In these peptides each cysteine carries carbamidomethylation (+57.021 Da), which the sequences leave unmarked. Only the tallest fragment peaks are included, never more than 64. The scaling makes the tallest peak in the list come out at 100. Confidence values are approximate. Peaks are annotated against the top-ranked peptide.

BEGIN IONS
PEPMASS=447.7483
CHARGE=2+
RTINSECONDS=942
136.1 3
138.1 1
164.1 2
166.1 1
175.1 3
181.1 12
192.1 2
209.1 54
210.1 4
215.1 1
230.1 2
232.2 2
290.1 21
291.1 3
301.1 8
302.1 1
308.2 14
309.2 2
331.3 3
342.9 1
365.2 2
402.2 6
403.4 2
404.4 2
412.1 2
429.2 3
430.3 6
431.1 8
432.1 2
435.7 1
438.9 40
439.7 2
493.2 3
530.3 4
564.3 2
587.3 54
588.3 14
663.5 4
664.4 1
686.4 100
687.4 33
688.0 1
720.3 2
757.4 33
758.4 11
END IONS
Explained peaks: y1 175.1, y2 232.2, y3 331.3, y4 402.2, y5 530.3, y6 587.3, y7 686.4, y8 757.4, b2 209.1, b3 308.2, b4 365.2, b5 493.2, b6 564.3, b7 663.5, b8 720.3, b3-18 290.1, a2 181.1, parent-18^2 438.9, y4 13C 403.4, y6 13C 588.3, b7 13C 664.4, y7 13C 687.4, y8 13C 758.4
First choice: HAVGQAVGR
ID confidence: very high, 99%
Theoretical neutral mass: 893.4831 Da
Mass error: -1.2 ppm
Matched intensity: 87%
Taxon: Mycobacterium tuberculosis

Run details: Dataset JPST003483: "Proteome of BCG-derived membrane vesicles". This one is from Mycobacterium tuberculosis variant bovis BCG. The proteomes of membrane vesicles (extracellular vesicles) from Mycobacterium bovis BCG were compared between two culture conditions: static culture in Sauton's medium, used for vaccine production, and planktonic culture in Mueller-Hinton II broth. Two samples came from each condition. Sample conditions: strain: BCG; material: membrane vesicles; extract: SDS-PAGE in-gel tryptic digest. Enzyme used for proteolysis: trypsin. What were the spectra measured on? LTQ Orbitrap Velos Pro. Fragment tolerance: 0.5 m/z.